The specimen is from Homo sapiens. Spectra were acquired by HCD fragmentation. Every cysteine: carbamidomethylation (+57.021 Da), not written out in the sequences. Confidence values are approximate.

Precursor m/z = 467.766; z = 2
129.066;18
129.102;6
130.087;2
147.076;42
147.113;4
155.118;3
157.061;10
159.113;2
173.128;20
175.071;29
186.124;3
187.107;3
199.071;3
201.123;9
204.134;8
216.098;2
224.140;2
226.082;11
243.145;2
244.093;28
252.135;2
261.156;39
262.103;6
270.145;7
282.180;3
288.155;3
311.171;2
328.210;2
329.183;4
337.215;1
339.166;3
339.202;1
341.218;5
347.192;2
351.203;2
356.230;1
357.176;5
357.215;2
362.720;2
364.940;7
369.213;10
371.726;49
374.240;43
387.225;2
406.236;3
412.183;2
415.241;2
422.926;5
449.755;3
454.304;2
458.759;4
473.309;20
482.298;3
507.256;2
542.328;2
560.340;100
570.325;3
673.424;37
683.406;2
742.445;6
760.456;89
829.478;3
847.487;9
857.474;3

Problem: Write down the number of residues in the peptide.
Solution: The peptide has 10 residues.

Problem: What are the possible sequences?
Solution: SSSLSVLGGK (prob. 99%)

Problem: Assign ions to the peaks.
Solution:
560.340 → y6
760.456 → y8
371.726 → y8-H2O 2+
374.240 → y4
147.076 → a2
261.156 → y3
673.424 → y7
175.071 → b2
244.093 → b3-H2O
473.309 → y5
173.128 → int. SL-CO
157.061 → b2-H2O
201.123 → int. SL
847.487 → y9
204.134 → y2
270.145 → int. SSL-H2O
129.102 → y1-H2O
262.103 → b3
742.445 → y8-H2O
357.176 → b4-H2O
458.759 → precursor-H2O 2+
147.113 → y1
288.155 → int. SSL
187.107 → y2-NH3
829.478 → y9-H2O
186.124 → y2-H2O
542.328 → y6-H2O
387.225 → int. SLSV
357.215 → y4-NH3
130.087 → y1-NH3
243.145 → y3-H2O
328.210 → y7-H2O 2+
415.241 → y9-H2O 2+
337.215 → y7 2+
356.230 → y4-H2O